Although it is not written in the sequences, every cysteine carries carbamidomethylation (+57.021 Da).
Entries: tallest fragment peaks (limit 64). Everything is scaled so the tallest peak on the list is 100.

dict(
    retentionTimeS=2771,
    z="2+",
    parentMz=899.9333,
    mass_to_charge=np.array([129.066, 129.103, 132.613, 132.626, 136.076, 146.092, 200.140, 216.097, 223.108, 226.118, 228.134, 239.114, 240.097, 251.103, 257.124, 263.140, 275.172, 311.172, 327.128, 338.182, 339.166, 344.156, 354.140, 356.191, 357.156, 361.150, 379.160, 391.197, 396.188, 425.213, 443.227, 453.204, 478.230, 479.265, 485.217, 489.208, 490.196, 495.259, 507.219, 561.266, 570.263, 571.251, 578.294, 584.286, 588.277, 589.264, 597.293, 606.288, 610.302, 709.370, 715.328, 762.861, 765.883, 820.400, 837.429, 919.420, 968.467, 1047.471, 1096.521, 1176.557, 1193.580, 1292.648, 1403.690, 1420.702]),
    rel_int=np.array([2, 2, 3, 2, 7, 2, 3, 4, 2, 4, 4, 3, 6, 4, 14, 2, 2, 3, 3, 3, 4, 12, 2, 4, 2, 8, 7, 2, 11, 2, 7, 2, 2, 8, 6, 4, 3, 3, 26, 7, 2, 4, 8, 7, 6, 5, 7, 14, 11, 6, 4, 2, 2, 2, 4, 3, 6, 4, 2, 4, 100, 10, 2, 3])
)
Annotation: 129.103 y1-H2O; 136.076 Y immonium; 200.140 QV-CO internal; 216.097 SQ internal; 223.108 a2; 226.118 PQ internal; 228.134 QV internal; 251.103 b2; 257.124 QQ internal; 275.172 y2; 344.156 SQQ internal; 356.191 QQV internal; 357.156 PQM internal; 361.150 b3-H2O; 379.160 b3; 443.227 SQQV internal; 479.265 y4; 485.217 PQMQ internal; 489.208 b4-H2O; 490.196 b4-NH3; 507.219 b4; 578.294 a5; 584.286 PQMQV internal; 588.277 b5-H2O; 589.264 b5-NH3; 597.293 y10++; 606.288 b5; 610.302 y5; 709.370 y6; 715.328 PQMQVM internal; 820.400 y7-NH3; 837.429 y7; 968.467 y8; 1096.521 y9; 1176.557 y10-NH3; 1193.580 y10; 1292.648 y11; 1403.690 y12-NH3; 1420.702 y12
Proposed sequence: YSQQVPQMQVMGFQK - very strong, 99%
Mods: none
Elemental formula: C79H123N21O23S2
Precursor error: -1.2 ppm
Matched intensity: 81%
Cleavages seen: 11 of 14
Taxon: Psylliodes chrysocephalus
Measured neutral mass: 1797.852 Da

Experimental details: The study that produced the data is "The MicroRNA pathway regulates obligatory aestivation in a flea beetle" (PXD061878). The specimen is from Psylliodes chrysocephalus. Sample details: material: whole body, adult females (pool of 4). Digestion was done with trypsin. Fragmentation: HCD; instrument: Q Exactive.